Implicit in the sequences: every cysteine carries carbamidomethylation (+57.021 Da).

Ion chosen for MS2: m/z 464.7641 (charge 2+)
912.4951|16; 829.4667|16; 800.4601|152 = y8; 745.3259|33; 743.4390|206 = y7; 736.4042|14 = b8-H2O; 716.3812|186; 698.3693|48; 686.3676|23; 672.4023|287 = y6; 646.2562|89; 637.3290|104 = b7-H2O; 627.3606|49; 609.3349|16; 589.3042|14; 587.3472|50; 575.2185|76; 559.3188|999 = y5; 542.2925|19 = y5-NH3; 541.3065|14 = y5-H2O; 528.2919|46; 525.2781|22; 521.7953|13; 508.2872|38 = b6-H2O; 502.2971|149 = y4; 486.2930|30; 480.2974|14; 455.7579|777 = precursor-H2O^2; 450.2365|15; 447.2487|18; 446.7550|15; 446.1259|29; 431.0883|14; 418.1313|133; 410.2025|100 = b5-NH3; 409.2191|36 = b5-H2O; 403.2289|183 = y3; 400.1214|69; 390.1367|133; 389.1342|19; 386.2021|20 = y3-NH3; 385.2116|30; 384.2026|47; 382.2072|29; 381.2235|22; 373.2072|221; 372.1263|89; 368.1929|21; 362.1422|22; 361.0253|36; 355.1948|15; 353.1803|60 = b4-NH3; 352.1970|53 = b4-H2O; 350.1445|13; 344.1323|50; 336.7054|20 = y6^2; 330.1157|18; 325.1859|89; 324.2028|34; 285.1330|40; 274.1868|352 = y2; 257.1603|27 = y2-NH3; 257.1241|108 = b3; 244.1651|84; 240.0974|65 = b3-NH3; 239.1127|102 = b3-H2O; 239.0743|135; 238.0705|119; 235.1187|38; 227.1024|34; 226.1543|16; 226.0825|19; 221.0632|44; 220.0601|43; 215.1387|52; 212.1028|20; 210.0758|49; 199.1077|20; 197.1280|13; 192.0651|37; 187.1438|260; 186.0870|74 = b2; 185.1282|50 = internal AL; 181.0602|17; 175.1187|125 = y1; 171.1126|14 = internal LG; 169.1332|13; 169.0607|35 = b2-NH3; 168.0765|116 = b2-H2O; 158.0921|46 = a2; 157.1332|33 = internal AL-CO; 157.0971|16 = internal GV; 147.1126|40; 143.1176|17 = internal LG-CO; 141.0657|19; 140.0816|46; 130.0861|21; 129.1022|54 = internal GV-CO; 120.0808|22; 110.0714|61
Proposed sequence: QGALGVEVR (confident)
Modified residues: none; Cleavages seen: 8 of 8; Source protein: Porphobilinogen deaminase (HMBS, P08397); Location: 217-225; Observed mass: 927.514 Da; Residues the ladder does not order: none

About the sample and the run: Species of origin: Homo sapiens. Fragmentation mode: HCD.